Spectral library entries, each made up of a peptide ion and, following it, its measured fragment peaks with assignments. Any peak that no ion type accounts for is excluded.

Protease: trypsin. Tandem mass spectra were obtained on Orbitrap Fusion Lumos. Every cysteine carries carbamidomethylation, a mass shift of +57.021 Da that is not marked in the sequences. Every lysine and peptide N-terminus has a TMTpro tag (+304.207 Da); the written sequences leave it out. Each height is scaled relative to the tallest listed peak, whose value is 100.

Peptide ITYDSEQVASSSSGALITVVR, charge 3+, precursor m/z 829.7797
305.21	18	whole tag
390.30	25	a1
418.30	100	b1
474.30	10	y4
519.35	10	b2
587.38	9	y5
682.41	9	b3
797.44	21	b4
884.48	13	b5
915.56	12	y9
1002.59	11	y10
1013.52	10	b6
1089.63	9	y11
1176.66	16	y12
1247.71	15	y13
1248.71	18	y13 13C
ID confidence: high

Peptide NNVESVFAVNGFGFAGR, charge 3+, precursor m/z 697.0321
120.08	53	imm. F
305.21	26	whole tag
419.26	25	b1
507.27	34	y5
533.30	100	b2
632.37	45	b3
654.33	22	y6
711.36	55	y7
761.41	38	b4
808.37	19	y8-NH3
825.40	82	y8
830.43	94	b5-H2O
848.44	65	b5
924.47	60	y9
929.51	25	b6-H2O
947.51	42	b6
995.50	50	y10
1142.57	56	y11
ID confidence: high

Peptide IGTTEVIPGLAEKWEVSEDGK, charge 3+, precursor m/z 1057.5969
305.21	18	whole tag
389.17	3	internal GTTE
390.30	16	a1
418.30	47	b1
451.32	9	y1
475.32	10	b2
508.34	57	y2
576.37	15	b3
623.37	17	y3
677.41	11	b4
752.41	10	y4
778.46	4	a5
788.44	4	b5-H2O
806.46	45	b5
839.44	39	y5
843.47	13	y9²⁺
877.53	7	a6
900.54	9	internal PGLAEK
905.52	78	b6
907.99	6	y10²⁺
938.51	20	y6
943.51	8	y11²⁺
959.58	15	b13²⁺
1018.61	100	b7
1051.92	18	p-NH3³⁺
1067.55	19	y7
1077.09	59	y14²⁺
1117.14	15	b15²⁺
1133.63	8	y15²⁺
1166.67	8	b16²⁺
1167.17	13	b16²⁺ 13C
1172.69	3	b9
1183.16	3	y16²⁺
1253.63	20	y8
1285.76	6	b10
1332.22	9	b19²⁺
1356.81	3	b11
1377.25	6	y20²⁺
1485.85	3	b12
1685.94	3	y9
1886.02	4	y11
2153.17	17	y14
ID confidence: high